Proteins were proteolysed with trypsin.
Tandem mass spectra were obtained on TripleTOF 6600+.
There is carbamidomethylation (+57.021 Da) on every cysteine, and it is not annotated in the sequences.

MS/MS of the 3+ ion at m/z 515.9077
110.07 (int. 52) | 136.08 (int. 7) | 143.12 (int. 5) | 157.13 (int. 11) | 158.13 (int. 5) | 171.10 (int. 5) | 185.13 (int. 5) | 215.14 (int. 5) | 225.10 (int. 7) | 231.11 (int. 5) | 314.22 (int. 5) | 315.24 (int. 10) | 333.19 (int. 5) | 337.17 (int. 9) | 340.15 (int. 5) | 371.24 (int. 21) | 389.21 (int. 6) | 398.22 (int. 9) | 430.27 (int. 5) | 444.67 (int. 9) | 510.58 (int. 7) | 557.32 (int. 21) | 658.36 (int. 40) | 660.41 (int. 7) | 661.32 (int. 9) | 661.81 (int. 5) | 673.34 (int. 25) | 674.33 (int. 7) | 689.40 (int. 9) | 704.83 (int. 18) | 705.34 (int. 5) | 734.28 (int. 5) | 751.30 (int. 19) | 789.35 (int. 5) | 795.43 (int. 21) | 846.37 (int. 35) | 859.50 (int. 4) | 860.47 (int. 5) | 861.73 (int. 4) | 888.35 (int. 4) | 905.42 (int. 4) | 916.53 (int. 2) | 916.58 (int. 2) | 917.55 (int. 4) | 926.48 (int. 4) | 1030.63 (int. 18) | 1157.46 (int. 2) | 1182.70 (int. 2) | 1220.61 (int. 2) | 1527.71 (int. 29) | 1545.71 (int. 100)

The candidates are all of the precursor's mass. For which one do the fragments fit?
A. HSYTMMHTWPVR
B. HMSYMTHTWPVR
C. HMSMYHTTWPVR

Answer: A

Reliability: 0.99
Assignments: y3+ = 371.24; y4+ = 557.32; y5+ = 658.36; y6+ = 795.43; y6++ = 398.22; y7+ = 926.48; y10++ = 661.32; y11++ = 704.83; b2+ = 225.10; b6+ = 751.30; b7+ = 888.35; b7++ = 444.67; y6-H2O++ = 389.21; b9-H2O+ = 1157.46; immonium H = 110.07; immonium Y = 136.08